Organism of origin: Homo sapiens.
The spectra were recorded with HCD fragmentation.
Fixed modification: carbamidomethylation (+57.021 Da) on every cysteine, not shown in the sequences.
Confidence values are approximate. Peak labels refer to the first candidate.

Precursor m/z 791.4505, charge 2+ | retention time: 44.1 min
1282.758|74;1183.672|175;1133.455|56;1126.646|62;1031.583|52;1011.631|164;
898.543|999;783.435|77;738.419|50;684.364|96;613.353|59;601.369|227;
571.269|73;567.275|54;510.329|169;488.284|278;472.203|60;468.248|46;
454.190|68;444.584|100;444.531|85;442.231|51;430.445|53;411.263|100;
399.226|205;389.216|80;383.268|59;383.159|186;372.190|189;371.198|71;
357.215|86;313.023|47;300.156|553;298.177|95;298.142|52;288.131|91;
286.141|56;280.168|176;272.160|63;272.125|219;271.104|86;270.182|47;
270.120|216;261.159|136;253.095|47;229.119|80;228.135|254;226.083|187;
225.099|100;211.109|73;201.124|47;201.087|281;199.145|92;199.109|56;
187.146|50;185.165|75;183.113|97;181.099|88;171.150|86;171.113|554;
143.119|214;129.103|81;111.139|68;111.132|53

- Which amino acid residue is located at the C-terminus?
  The residue is lysine (K).

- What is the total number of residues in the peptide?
  15 residues long.

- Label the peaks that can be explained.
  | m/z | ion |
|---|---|
| 898.543 | y8 |
| 171.113 | b2 |
| 300.156 | b3 |
| 201.087 | internal AE |
| 488.284 | y4 |
| 228.135 | internal VQ |
| 601.369 | y5 |
| 272.125 | internal VGD |
| 143.119 | a2 |
| 399.226 | b4 |
| 372.190 | y3-17 |
| 280.168 | internal PTV-18 |
| 1183.672 | y11 |
| 510.329 | internal PTVLV |
| 1011.631 | y9 |
| 261.159 | y2 |
| 411.263 | internal IPTV |
| 183.113 | internal TV-18 |
| 684.364 | b7 |
| 298.177 | internal PTV |
| 181.099 | internal PT-18 |
| 129.103 | y1-18 |
| 389.216 | y3 |
| 229.119 | internal EV |
| 1282.758 | y12 |
| 211.109 | internal EV-18 |
| 571.269 | b6 |
| 272.160 | a3 |
| 1126.646 | y10 |
| 199.109 | internal PT |
| 286.141 | internal EVG |
| 201.124 | internal TV |

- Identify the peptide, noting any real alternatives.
  1. VAEVGDIPTVLVQNK, confident

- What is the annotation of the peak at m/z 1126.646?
  m/z 1126.646 is y10: the last 10 residues (DIPTVLVQNK), charge 1+.

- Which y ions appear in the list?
  y2, y3, y4, y5, y8, y9, y10, y11 and y12.

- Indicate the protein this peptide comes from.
  Ras-related protein Rab-23 (RAB23, Q9ULC3), residues 108 to 122.